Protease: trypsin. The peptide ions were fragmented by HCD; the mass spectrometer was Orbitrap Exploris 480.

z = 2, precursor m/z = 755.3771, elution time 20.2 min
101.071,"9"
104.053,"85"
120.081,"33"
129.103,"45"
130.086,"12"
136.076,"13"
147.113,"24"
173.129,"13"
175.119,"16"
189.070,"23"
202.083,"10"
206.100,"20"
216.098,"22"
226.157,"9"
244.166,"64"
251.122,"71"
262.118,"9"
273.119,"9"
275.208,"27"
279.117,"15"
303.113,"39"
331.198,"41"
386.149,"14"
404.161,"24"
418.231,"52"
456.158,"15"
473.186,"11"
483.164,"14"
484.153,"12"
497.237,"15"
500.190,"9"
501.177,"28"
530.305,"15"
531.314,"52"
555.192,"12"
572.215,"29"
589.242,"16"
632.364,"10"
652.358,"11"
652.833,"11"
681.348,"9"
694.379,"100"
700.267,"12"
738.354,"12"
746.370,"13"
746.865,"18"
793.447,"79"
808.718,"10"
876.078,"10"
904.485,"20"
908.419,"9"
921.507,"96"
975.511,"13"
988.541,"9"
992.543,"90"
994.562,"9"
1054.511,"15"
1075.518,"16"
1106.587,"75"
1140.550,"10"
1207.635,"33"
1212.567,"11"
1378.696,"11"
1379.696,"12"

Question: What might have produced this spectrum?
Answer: MGNTNAQVYLSSPK (0.99)

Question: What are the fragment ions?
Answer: 147.113 -> y1, 244.166 -> y2, 331.198 -> y3, 418.231 -> y4, 531.314 -> y5, 694.379 -> y6, 793.447 -> y7, 921.507 -> y8, 992.543 -> y9, 1106.587 -> y10, 1207.635 -> y11, 1378.696 -> y13, 189.070 -> b2, 303.113 -> b3, 404.161 -> b4, 589.242 -> b6, 129.103 -> y1-H2O, 130.086 -> y1-NH3, 226.157 -> y2-H2O, 904.485 -> y8-NH3, 975.511 -> y9-NH3, 652.833 -> y12-NH3++, 386.149 -> b4-H2O, 500.190 -> b5-H2O, 501.177 -> b5-NH3, 572.215 -> b6-NH3, 700.267 -> b7-NH3, 746.370 -> p-H2O++, 746.865 -> p-NH3++, 216.098 -> int. NT, 273.119 -> int. GNT, 101.071 -> immonium Q, 104.053 -> immonium M, 136.076 -> immonium Y, 1379.696 -> y13 13C

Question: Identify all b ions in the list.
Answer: b2, b3, b4 and b6.

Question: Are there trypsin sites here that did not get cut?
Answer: None present.

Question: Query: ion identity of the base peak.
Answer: The ion observed at m/z 694.379 is y6. It represents the last 6 residues (YLSSPK), charge 1+.

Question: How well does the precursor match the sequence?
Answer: Calculated m/z: 755.3719; error: +6.8 ppm.